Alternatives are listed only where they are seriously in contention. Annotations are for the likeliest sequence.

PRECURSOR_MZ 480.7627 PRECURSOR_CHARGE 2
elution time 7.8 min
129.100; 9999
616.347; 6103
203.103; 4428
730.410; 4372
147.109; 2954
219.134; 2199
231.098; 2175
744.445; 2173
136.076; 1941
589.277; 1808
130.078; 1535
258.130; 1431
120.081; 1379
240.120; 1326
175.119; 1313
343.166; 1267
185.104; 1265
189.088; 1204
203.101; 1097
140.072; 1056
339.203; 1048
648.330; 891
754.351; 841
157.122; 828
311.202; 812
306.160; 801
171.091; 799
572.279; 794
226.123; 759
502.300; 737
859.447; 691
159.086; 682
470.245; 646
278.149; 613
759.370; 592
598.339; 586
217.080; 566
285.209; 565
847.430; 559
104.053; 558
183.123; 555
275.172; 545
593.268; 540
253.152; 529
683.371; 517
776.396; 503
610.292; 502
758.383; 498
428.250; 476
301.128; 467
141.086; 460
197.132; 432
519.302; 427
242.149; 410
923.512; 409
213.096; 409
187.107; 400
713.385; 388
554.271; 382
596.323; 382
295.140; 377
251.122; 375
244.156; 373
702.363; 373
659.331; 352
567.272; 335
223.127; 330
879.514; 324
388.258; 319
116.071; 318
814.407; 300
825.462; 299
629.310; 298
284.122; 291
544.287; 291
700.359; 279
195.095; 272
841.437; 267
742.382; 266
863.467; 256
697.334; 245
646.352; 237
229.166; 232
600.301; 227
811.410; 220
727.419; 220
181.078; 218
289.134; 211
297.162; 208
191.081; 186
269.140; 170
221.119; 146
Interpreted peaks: y2 278.15 | y5 519.30 | y6 616.35 | y7 744.45 | b2 217.08 | b7 683.37 | b8 814.41 | y7-NH3 727.42 | a2 189.09 | immonium M 104.05
Match: SEKPAGLMK, almost certain, 98%
Error: -0.2 ppm; Bonds covered: 5 of 8; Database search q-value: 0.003; Precursor neutral mass: 959.511 Da; Order not fixed by the main ion series: S1-E2, A5-L7

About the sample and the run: Proteins were cut into peptides with trypsin.